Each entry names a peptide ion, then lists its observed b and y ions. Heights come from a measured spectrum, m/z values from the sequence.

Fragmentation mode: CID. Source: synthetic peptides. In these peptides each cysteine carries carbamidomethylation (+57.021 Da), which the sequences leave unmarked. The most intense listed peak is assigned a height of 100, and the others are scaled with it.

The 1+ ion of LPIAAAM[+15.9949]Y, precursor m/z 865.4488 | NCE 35
324.23	3	b3+
329.12	9	y2+
395.27	13	b4+
400.15	7	y3+
466.30	28	b5+
471.19	8	y4+
537.34	66	b6+
542.23	26	y5+
655.31	9	y6+
684.37	100	b7+
752.36	12	y7+

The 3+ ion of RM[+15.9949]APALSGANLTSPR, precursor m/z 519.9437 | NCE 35
230.63	1	y4++
272.17	9	y2+
328.68	2	b6++
344.19	2	y6++
359.20	37	y3+
372.20	8	b7++
375.18	2	b3+
379.71	1	y7++
400.71	4	b8++
408.22	4	y8++
436.23	18	b9++
451.74	8	y9++
460.25	37	y4+
472.23	3	b4+
493.25	19	b10++
508.28	56	y10++
543.27	6	b5+
549.79	50	b11++
573.34	9	y5+
592.33	5	y12++
600.31	100	b12++
627.84	5	y13++
643.83	22	b13++
656.35	12	b6+
687.38	14	y6+
692.36	5	b14++
701.36	2	y14++
743.39	6	b7+
758.42	2	y7+
800.41	2	b8+
815.44	3	y8+
871.45	2	b9+

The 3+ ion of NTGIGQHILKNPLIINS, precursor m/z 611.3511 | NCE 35
216.10	5	b2+
220.09	5	y2+
273.12	2	b3+
333.18	7	y3+
386.20	4	b4+
446.26	2	y4+
506.31	1	y9++
531.81	4	b10++
559.34	2	y5+
571.28	43	b6+
588.83	4	b11++
656.40	1	y6+
693.90	7	b13++
695.41	1	y12++
723.92	15	y13++
750.44	64	b14++
780.47	3	y14++
806.98	100	b15++
808.98	50	y15++
864.00	20	b16++
934.51	3	b9+
1011.62	1	y9+